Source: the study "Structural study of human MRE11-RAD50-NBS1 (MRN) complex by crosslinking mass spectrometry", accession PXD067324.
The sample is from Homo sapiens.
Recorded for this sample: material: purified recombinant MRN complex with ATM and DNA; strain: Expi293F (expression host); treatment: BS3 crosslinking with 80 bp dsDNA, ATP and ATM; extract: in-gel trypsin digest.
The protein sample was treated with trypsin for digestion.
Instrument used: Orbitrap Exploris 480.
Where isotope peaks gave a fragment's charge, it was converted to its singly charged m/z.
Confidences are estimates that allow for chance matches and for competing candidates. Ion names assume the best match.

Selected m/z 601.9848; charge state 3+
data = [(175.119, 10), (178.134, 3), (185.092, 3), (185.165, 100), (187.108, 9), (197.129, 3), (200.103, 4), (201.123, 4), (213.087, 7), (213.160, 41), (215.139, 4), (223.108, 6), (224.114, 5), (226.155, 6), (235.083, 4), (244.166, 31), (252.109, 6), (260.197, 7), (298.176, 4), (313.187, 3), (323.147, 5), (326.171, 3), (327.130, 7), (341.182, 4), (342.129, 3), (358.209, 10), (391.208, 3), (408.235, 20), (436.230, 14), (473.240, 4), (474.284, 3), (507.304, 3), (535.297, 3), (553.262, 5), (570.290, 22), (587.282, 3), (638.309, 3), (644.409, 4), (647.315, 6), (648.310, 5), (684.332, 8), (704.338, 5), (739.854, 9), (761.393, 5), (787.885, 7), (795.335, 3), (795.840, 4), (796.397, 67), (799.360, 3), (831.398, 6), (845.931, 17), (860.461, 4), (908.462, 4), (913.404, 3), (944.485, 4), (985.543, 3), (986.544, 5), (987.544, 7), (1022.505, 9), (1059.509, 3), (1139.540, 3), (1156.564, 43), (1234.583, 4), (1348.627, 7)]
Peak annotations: int(PD-CO) 185.09, a2 185.17, int(PD) 213.09, b2 213.16, int(NH-CO) 224.11, y2-H2O 226.16, y2 244.17, int(NH) 252.11, int(ANH) 323.15, int(PDI) 326.17, int(NPD) 327.13, y3-NH3 341.18, y3 358.21, int(LANH) 436.23, y4 473.24, y5-NH3 553.26, y5 570.29, int(PDIFN) 587.28, y11-H2O^2 638.31, y11^2 647.32, y6 684.33, y12^2 704.34, y13^2 739.85, y14-NH3^2 787.89, y14^2 796.40, y7 831.40, y15^2 845.93, b8 860.46, y8 944.49, y9 1059.51, y10-NH3 1139.54, y10 1156.56
Proposed peptides:
  IVLANHPDIFNPDNPK (0.99)
Chemical formula: C82H126N22O24
Mass error: +0.6 ppm
Share of listed intensity explained: 74%
Protein: Double-strand break repair protein MRE11 (MRE11, P49959)
Position in protein: 312-327
Protein's organism: Homo sapiens
Observed mass: 1802.933 Da
Order not shown by the fragments: P15-K16